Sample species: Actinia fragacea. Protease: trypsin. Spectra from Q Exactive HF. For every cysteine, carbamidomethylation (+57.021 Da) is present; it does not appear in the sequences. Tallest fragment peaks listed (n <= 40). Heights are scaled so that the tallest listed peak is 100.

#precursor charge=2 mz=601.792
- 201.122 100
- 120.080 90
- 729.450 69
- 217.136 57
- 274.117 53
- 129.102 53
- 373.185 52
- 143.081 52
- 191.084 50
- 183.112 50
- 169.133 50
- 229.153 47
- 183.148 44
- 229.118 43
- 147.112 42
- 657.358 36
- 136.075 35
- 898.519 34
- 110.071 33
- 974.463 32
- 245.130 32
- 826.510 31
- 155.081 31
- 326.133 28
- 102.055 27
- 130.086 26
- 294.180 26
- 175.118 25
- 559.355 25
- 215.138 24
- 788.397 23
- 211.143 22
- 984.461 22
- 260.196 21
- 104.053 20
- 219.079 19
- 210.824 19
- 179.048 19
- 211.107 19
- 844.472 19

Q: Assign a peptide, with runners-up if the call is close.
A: EVDAMYSLFK
Estimated confidence: 0.99
Could also be: none found

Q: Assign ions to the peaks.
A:
a2 201.12
F immonium 120.08
y1-H2O 129.10
b2 229.12
y1 147.11
y5 657.36
Y immonium 136.08
y8 974.46
b3-H2O 326.13
a1 102.06
y1-NH3 130.09
y2 294.18
y6 788.40
M immonium 104.05
b2-H2O 211.11